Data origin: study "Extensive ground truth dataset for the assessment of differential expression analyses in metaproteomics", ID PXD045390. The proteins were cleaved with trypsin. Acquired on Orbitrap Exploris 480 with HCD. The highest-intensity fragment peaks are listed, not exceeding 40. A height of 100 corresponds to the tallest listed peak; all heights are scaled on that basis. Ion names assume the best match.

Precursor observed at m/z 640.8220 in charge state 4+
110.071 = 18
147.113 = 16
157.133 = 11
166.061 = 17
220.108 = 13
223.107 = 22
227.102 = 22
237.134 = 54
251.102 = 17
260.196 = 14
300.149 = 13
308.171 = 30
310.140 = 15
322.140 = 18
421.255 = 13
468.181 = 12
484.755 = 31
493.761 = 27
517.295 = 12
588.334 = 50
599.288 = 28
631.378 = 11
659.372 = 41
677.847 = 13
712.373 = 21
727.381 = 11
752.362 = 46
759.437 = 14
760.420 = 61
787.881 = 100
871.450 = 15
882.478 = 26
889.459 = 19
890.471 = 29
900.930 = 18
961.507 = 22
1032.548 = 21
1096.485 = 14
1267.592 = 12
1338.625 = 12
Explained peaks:
* 110.071 = imm(H)
* 147.113 = y1
* 227.102 = int PE
* 237.134 = b2
* 260.196 = y2
* 308.171 = b3
* 421.255 = b4
* 484.755 = y9-18^2+
* 493.761 = y9^2+
* 517.295 = y4
* 588.334 = y5
* 659.372 = y6
* 752.362 = b15^2+
* 760.420 = y7
* 787.881 = b16^2+
* 871.450 = y8-18
* 889.459 = y8
* 900.930 = b18^2+
Shortlist:
#1 VHALSIGENSVHGSDAPETAAQEIK (prob. 99%)
Intensity explained: 61% | Bonds covered: 12 of 24 | Observed mass: 2559.259 Da